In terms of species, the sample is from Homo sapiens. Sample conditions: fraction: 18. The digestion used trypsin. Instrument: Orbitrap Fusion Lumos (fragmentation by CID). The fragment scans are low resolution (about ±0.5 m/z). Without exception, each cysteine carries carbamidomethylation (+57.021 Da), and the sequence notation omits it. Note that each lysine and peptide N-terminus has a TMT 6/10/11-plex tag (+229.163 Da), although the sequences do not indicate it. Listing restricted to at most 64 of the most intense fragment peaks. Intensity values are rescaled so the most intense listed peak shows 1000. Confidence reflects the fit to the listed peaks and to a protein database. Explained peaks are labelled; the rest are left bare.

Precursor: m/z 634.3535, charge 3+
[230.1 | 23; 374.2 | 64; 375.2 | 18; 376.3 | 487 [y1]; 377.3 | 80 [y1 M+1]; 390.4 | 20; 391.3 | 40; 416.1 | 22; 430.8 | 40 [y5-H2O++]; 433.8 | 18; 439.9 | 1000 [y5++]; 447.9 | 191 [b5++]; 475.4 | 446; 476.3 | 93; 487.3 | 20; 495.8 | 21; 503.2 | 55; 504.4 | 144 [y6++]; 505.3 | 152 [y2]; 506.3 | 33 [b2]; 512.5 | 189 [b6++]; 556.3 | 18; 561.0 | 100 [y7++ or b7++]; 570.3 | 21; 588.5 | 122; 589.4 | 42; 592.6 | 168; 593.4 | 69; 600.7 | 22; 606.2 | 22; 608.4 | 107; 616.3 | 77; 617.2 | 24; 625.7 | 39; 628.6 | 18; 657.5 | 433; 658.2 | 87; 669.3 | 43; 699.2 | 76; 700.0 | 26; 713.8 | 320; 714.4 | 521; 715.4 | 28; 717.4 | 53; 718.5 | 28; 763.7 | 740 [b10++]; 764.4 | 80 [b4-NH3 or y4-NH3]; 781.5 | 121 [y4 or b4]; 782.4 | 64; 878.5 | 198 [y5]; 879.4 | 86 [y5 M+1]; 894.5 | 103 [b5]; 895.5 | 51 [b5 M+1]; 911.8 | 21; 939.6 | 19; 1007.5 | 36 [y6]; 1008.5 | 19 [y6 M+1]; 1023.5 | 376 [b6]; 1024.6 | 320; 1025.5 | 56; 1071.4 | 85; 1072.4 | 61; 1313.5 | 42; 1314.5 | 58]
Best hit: LYQFIEPFEEK - 0.99
Modified residues: only the fixed ones; Monoisotopic mass: 1900.0388 Da; Share of listed intensity explained: 52%; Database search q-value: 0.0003; Protein match: CCR4-NOT transcription complex subunit 10 (CNOT10, Q9H9A5); Position in protein: 136-146; Species: Homo sapiens; Observed mass: 1900.039 Da; Residues whose order the peaks leave open: L1-Y2, Q3-I5, P7-E9